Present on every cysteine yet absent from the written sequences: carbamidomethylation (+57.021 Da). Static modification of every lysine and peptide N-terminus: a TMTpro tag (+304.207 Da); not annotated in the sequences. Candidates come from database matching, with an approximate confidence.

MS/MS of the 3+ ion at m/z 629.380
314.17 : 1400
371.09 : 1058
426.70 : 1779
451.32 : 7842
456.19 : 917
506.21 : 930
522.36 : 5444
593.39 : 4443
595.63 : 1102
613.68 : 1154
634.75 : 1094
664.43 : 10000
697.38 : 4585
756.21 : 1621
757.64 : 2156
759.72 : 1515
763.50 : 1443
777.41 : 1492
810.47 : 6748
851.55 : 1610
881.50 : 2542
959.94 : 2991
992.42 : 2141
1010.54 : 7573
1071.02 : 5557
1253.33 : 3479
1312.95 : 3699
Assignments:
451.32	y1 +K
522.36	y2 +A
593.39	y3 +A
664.43	y4 +A
763.50	y5 +V
697.38	b4
810.47	b5 +L
881.50	b6 +A
1010.54	b7 +E
314.17	internal-LAE
Best match: SFSALAELVAAAK (near certain)
Modified residues: only the fixed ones; Share of listed intensity explained: 60%; Backbone bonds with an ion: 9 of 12; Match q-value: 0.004; Protein match: Conserved oligomeric Golgi complex subunit 2 (COG2, Q14746); Protein's organism: Homo sapiens; Precursor neutral mass: 1885.118 Da; Residues the ladder does not order: S1-A4

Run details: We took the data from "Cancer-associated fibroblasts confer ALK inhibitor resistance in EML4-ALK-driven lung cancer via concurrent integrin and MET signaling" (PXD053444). Organism of origin: Homo sapiens. Sample details: run type: fraction series; extract: whole proteome (no phospho-enrichment); tmt channels: vehicle (DMSO) or ALK inhibitor (AL1), monoculture or coculture with fibroblasts, 4 replicates each; fraction: 06. Proteins were proteolysed with trypsin. Instrument: Q Exactive.